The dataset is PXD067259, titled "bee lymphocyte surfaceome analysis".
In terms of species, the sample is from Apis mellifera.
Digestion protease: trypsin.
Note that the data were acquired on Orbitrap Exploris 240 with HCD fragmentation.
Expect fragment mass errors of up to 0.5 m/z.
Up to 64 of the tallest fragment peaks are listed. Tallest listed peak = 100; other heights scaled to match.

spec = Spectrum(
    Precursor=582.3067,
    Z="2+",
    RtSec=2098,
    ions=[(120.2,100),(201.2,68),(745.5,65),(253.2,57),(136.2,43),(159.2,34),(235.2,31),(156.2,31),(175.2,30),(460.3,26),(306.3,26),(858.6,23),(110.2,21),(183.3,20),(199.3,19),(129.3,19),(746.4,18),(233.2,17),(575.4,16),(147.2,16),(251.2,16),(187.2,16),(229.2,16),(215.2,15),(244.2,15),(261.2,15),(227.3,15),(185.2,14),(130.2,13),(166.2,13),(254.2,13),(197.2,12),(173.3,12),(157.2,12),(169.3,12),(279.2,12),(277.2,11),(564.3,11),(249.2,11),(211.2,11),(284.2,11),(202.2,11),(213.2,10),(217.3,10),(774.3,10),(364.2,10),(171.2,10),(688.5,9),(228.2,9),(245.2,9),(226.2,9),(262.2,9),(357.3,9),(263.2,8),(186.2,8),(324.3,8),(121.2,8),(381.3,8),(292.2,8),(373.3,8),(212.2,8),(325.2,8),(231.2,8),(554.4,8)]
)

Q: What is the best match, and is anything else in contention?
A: TGFLGLDAVDR
ID confidence: very strong
Alternatives: none

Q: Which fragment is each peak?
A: 175.2 (y1) | 460.3 (y4) | 575.4 (y5) | 688.5 (y6) | 745.5 (y7) | 373.3 (y7^2+) | 858.6 (y8) | 159.2 (b2) | 306.3 (b3) | 120.2 (immonium F) | 746.4 (y7 iso1)

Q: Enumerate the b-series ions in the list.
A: b2 and b3.

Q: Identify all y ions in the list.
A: y1, y4, y5, y6, y7 and y8.